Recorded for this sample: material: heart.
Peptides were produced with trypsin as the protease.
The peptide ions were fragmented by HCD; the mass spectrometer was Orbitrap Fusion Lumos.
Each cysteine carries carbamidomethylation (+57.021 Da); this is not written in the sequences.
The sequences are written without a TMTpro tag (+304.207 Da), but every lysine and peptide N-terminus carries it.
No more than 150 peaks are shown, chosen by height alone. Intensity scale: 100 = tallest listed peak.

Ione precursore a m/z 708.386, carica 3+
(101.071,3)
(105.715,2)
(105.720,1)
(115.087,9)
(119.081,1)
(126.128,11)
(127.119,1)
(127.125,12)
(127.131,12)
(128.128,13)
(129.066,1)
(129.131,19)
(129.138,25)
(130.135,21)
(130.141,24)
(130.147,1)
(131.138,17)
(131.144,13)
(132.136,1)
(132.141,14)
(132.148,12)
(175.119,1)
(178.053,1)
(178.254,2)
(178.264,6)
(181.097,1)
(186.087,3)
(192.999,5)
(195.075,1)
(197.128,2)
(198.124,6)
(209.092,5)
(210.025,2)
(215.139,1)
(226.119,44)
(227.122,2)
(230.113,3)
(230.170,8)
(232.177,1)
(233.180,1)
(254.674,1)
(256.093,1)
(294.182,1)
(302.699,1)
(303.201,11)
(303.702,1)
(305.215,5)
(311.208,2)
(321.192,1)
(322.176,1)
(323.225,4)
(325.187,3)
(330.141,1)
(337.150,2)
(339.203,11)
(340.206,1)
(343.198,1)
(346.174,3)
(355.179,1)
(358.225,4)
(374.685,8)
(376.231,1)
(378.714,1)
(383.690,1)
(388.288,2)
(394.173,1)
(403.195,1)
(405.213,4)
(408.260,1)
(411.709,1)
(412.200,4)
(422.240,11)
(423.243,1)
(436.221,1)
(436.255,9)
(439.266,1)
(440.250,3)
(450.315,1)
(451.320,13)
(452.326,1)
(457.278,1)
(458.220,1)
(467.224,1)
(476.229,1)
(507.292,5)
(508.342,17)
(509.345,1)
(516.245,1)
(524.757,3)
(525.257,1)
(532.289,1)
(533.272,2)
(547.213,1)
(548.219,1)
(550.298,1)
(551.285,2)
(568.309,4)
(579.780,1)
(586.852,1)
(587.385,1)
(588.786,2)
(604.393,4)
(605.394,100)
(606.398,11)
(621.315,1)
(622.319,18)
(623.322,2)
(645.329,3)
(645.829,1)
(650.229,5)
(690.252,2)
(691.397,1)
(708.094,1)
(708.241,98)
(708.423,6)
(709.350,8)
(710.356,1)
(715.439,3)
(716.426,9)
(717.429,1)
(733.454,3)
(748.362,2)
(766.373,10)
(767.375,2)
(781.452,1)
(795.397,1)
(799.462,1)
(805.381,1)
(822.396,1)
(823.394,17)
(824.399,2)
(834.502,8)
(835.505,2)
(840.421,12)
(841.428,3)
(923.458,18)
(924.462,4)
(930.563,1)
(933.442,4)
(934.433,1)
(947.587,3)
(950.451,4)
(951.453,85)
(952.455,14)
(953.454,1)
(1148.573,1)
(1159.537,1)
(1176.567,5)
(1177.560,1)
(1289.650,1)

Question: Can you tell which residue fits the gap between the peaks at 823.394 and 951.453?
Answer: Observed 128.059, residue mass 128.059, matched to glutamine (Q).

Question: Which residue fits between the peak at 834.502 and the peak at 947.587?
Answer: The peaks are 113.085 apart, matching leucine or isoleucine (L/I) with residue mass 113.084.

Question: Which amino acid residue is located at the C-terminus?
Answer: K = lysine.

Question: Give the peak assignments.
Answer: 101.071 -> Imm-Q, 126.128 -> reporter, 127.119 -> reporter, 127.125 -> reporter, 127.131 -> reporter, 128.128 -> reporter, 129.131 -> reporter, 129.138 -> reporter, 130.135 -> reporter, 130.141 -> reporter, 130.147 -> reporter, 131.138 -> reporter, 131.144 -> reporter, 132.136 -> reporter, 132.141 -> reporter, 132.148 -> reporter, 186.087 -> internal GQ, 197.128 -> internal LT-18, 198.124 -> internal QP-28, 215.139 -> internal LT, 226.119 -> internal QP, 227.122 -> internal QP 13C, 230.113 -> internal TQ, 254.674 -> y2^2, 303.201 -> y3^2, 303.702 -> y3^2 13C, 305.215 -> cleaved tag, 325.187 -> internal QLT-18, 330.141 -> internal SGGQ, 339.203 -> internal PQL, 340.206 -> internal PQL 13C, 343.198 -> internal QLT, 408.260 -> a1, 436.255 -> b1, 440.250 -> internal PQLT, 451.320 -> y1, 452.326 -> y1 13C, 507.292 -> b2, 508.342 -> y2, 509.345 -> y2 13C, 568.309 -> internal PQLTQ, 586.852 -> y8^2, 587.385 -> y3-18, 605.394 -> y3, 606.398 -> y3 13C, 622.319 -> b3, 623.322 -> b3 13C, 715.439 -> y4-18, 716.426 -> y4-17, 717.429 -> y4-17 13C, 733.454 -> y4, 748.362 -> b5-18, 766.373 -> b5, 767.375 -> b5 13C, 795.397 -> a6, 805.381 -> b6-18, 823.394 -> b6, 824.399 -> b6 13C, 834.502 -> y5, 835.505 -> y5 13C, 923.458 -> a7, 924.462 -> a7 13C, 930.563 -> y6-17, 933.442 -> b7-18, 934.433 -> b7-17, 947.587 -> y6, 951.453 -> b7, 952.455 -> b7 13C, 953.454 -> b7 13C2, 1148.573 -> a9, 1159.537 -> b9-17, 1176.567 -> b9, 1177.560 -> b9 13C, 1289.650 -> b10

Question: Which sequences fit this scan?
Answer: MADSGGQPQLTQPGK
Estimated probability: 99%

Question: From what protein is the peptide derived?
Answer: Protein NDRG2 (Ndrg2, Q9QYG0), residues 288 to 302.

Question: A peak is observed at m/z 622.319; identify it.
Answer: The ion b3 accounts for m/z 622.319: the first 3 residues (MAD), charge 1+.